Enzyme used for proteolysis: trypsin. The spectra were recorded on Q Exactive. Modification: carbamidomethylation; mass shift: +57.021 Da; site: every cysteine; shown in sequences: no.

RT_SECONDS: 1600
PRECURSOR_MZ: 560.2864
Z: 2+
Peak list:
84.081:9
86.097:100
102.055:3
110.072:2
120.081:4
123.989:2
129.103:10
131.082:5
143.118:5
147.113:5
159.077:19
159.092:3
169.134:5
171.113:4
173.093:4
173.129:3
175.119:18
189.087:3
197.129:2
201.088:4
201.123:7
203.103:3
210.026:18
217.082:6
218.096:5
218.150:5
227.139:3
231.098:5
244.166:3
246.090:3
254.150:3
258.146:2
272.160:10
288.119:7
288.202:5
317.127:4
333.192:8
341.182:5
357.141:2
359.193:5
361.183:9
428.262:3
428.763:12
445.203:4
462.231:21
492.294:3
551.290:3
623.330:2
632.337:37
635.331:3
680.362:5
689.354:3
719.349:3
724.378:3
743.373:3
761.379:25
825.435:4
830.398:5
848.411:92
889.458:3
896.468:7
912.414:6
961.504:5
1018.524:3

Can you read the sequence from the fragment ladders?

A neutral mass of 1118.558 Da follows from the precursor at m/z 560.2864 with charge 2+.

Start at 19.018 (water plus a proton) and follow the y series from the C-terminus:
y1 175.119: +156.101 = R
y 361.183: +186.064 = possibly W, or A + D, or E + G (order not shown)
y 462.231: +101.048 = T
y 632.337: +170.106 = possibly A + V, or G + L/I (order not shown)
y 761.379: +129.042 = E
y 848.411: +87.032 = S
y 961.504: +113.093 = L/I
y 1018.524: +57.020 = G
Mass difference, last y ion to MH+: 101.04 = T

b series, read from the N-terminus, starting from a proton (1.007):
b2 159.077: +158.070 = possibly A + S, or G + T (order not shown)
b3 272.160: +113.083 = L/I
b4 359.193: +87.033 = S

Putting the steps together: TGLSE<170.106>T<186.064>R. This is not a full sequence. L = Leu or Ile.

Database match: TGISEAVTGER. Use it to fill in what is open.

170.106 Da is AV, whose residues add up to 170.106.
186.064 Da is GE, whose residues add up to 186.064.
The whole peptide comes to 1118.557 Da, against 1118.558 measured.

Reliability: confident, 99%
Identified fragments:
ion	m/z
Imm-L/I	86.10
Imm-E	102.06
a2	131.08
internal-GI-CO	143.12
b2	159.08
internal-GI	171.11
internal-EA-CO	173.09
internal-IS-CO	173.13
y1	175.12
internal-SE-CO	189.09
internal-EA	201.09
internal-IS	201.12
internal-SE	217.08
a3	244.17
b3-H2O	254.15
internal-GIS	258.15
b3	272.16
internal-SEA	288.12
b4-H2O	341.18
b4	359.19
y3	361.18
y4-NH3	445.20
y4	462.23
y6	632.34
y7-H2O	743.37
y7	761.38
y8-H2O	830.40
y8	848.41
y9	961.50
y10	1018.52